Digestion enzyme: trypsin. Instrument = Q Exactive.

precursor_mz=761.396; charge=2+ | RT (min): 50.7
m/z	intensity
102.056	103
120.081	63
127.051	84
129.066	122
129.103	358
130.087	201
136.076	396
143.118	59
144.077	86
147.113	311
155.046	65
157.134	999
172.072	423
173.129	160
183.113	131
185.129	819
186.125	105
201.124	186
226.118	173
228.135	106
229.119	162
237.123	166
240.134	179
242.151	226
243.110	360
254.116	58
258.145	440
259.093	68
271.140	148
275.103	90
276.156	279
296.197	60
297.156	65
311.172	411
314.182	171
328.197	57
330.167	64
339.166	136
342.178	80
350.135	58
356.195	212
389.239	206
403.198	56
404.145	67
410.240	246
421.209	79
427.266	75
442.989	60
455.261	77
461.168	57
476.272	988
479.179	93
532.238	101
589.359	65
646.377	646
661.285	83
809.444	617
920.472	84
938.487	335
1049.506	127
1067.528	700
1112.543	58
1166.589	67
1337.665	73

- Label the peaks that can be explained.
  m/z 147.11: y(1)+ +K
m/z 276.16: y(2)+ +E
m/z 389.24: y(3)+ +L
m/z 476.27: y(4)+ +S
m/z 589.36: y(5)+ +I
m/z 646.38: y(6)+ +G
m/z 809.44: y(7)+ +Y
m/z 938.49: y(8)+ +E
m/z 1067.53: y(9)+ +E
m/z 1166.59: y(10)+ +V
m/z 1337.67: y(12)+ +GN
m/z 185.13: b(2)+ +LA
m/z 242.15: b(3)+ +G
m/z 356.20: b(4)+ +N
m/z 455.26: b(5)+ +V
m/z 129.10: y(1)-H2O+
m/z 130.09: y(1)-NH3+
m/z 258.15: y(2)-H2O+
m/z 920.47: y(8)-H2O+
m/z 1049.51: y(9)-H2O+
m/z 339.17: b(4)-NH3+
m/z 157.13: a(2)+
m/z 328.20: a(4)+
m/z 427.27: a(5)+
m/z 129.07: int(AG)
m/z 144.08: int(GN-CO)
m/z 172.07: int(GN)
m/z 173.13: int(IS-CO)
m/z 183.11: int(IS-H2O)
m/z 201.12: int(IS)
m/z 229.12: int(VE)
m/z 243.11: int(AGN)
m/z 259.09: int(EE)
m/z 271.14: int(GNV)
m/z 330.17: int(SLE)
m/z 342.18: int(AGNV)
m/z 350.14: int(EYG)
m/z 421.21: int(YGIS)
m/z 479.18: int(EEYG)
m/z 102.06: immonium E
m/z 136.08: immonium Y

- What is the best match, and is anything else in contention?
  LAGNVEEYGISLEK (confidence 99%)

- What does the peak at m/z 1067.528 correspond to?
  m/z 1067.528 is identified as y(9)+, representing the last 9 residues (EEYGISLEK), charge 1+.

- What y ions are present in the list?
  y1, y2, y3, y4, y5, y6, y7, y8, y9, y10 and y12.

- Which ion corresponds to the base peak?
  mz=157.134; ion=a(2)+; description=the first 2 residues (LA), charge 1+, minus CO